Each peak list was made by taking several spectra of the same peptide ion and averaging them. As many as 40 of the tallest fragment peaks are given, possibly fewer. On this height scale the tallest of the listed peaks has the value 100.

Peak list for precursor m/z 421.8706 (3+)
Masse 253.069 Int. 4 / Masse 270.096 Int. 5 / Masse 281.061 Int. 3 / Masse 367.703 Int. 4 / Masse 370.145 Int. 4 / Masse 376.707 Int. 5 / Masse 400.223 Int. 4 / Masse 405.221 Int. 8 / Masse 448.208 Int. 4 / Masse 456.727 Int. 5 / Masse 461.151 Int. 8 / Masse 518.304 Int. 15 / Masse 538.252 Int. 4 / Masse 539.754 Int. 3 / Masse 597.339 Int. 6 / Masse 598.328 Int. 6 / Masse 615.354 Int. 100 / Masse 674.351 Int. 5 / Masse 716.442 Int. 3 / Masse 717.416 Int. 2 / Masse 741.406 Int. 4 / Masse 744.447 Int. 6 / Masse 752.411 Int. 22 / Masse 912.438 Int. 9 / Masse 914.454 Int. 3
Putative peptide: STYC(+57.02)HPIMVR, probability 99%
PTMs: carbamidomethylation on C4
Formula: C54H86N16O15S2
Calculated monoisotopic mass: 1262.5900 Da
Share of listed intensity explained: 77%
Bonds covered: 6 of 9
Residues whose order the peaks leave open: S1-T2, M8-R10
Assigned peaks: 615.354 -> y5 | 752.411 -> y6 | 518.304 -> y4 | 912.438 -> y7 | 405.221 -> y3 | 461.151 -> int YC(+57.02)H | 598.328 -> y5-17 | 376.707 -> y6^2 | 456.727 -> y7^2 | 538.252 -> y8^2 | 448.208 -> y7-17^2

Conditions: Taxonomy: Zea mays. The technique used to fragment the peptides was CID.